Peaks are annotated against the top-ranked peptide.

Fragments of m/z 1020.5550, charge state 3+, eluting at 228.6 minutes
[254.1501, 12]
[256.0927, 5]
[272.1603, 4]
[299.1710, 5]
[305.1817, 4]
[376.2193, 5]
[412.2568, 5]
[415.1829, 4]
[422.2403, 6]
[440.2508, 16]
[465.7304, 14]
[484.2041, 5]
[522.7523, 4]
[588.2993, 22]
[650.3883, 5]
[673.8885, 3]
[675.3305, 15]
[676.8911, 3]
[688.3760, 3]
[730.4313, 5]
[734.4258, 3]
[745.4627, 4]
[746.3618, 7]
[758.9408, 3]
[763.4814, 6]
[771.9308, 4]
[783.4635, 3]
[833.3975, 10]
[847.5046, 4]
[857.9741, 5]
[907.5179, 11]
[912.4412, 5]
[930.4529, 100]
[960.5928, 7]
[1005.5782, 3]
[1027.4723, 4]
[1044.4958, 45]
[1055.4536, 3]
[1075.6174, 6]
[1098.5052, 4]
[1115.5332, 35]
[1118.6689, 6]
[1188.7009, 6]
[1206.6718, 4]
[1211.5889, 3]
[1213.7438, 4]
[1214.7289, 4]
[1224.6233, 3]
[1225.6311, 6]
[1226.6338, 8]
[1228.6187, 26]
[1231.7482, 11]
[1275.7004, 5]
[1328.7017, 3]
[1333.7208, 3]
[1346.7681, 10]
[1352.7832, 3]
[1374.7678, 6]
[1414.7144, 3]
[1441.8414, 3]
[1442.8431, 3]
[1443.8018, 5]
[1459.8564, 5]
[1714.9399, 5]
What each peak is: 305.1817 y3, 376.2193 y4, 588.2993 y6, 675.3305 y7, 746.3618 y8, 833.3975 y9, 930.4529 y10, 465.7304 y10 2+, 1044.4958 y11, 522.7523 y11 2+, 1115.5332 y12, 1228.6187 y13, 1414.7144 y15, 272.1603 b3, 440.2508 b5, 650.3883 b7, 1005.5782 b10, 1231.7482 b12, 1346.7681 b13, 1459.8564 b14, 912.4412 y10-H2O, 1027.4723 y11-NH3, 1098.5052 y12-NH3, 1211.5889 y13-NH3, 254.1501 b3-H2O, 422.2403 b5-H2O, 745.4627 b8-H2O, 1441.8414 b14-H2O, 1714.9399 b17-H2O, 412.2568 a5, 299.1710 int LAN, 415.1829 int DLGE, 1442.8431 b14-H2O iso1
Peptide call: GTLPAPLLNQLIDLGESVLANPSASPDASAK
Posterior probability: 90%
Other possibilities: none found
Mods: none | Formula: C134H223N35O46 | Calculated mass: 3058.6186 Da | Mass error: +8.0 ppm | Cleavages seen: 18 of 30 | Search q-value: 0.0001 | Precursor neutral mass: 3058.643 Da | Residues whose order the peaks leave open: G1-L3, P4-A5, P6-L7, L8-Q10, G15-E16, S17-V18, P26-D27, S29-K31

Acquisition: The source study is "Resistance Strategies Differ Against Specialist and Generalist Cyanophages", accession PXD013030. Protein cleavage by trypsin. Run on Q Exactive, fragmented with HCD.